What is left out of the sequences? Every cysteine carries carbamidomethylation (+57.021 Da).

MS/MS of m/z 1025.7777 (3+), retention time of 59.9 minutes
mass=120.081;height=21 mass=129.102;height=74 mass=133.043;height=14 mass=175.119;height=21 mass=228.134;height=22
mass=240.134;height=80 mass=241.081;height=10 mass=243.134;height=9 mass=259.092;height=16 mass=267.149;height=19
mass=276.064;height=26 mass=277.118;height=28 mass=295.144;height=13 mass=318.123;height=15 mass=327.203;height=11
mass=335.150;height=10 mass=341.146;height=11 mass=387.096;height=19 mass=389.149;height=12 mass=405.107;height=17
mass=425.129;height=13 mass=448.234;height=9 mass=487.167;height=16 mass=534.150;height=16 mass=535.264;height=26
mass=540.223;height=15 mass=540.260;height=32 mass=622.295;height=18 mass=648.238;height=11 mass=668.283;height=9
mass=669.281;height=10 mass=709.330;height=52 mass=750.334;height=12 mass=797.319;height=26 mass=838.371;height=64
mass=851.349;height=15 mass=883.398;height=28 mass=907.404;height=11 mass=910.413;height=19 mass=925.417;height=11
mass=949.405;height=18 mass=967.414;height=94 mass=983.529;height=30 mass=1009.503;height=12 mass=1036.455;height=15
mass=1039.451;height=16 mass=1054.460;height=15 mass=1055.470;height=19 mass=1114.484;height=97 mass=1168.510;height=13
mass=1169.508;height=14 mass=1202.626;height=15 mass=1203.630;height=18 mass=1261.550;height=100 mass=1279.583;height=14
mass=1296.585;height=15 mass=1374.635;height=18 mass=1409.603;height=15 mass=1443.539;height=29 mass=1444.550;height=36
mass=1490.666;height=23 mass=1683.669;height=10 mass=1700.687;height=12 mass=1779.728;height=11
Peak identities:
- 120.08: Imm-F
- 133.04: Imm-C(cam)
- 175.12: y1
- 240.13: b2-18
- 241.08: int(EE-18)
- 243.13: int(EL)
- 259.09: int(EE)
- 267.15: int(FF-28)
- 276.06: int(CD)
- 277.12: int(FE)
- 295.14: int(FF)
- 318.12: y2-17
- 327.20: a3
- 335.15: y2
- 387.10: int(ECD-18)
- 389.15: int(CDI)
- 405.11: int(ECD)
- 448.23: y3
- 534.15: int(EECD)
- 535.26: y4
- 540.22: int(PPCNA)
- 622.30: y5
- 668.28: int(PPCNAQ)
- 669.28: int(PPCNAQ) isotope
- 709.33: y6
- 838.37: y7
- 925.42: b8
- 949.41: y8-18
- 967.41: y8
- 1036.46: b9-18
- 1054.46: b9
- 1055.47: b9 isotope
- 1114.48: y9
- 1261.55: y10
- 1296.59: b11
- 1374.64: y11
- 1683.67: b14-17
- 1700.69: b14
Hits:
  EKPPCNAQELEECDIFFEESSSLCR at M+1 0.90
Calculated monoisotopic mass: 3073.3103 Da; Backbone bonds with an ion: 14 of 24; Protein match: NudC domain-containing protein 1 (NUDCD1, Q96RS6); Location: 398-422; Taxon: Homo sapiens

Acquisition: The origin of the sample is Homo sapiens. The sample: clinical group: histologically normal; time: adult; material: CD4+ T cells; extract: basic reversed-phase peptide fractionation; method: basic reversed-phase fractionation, LTQ Orbitrap Elite; fraction: 22. Protein digestion was performed with trypsin. Method used for fragmentation: HCD.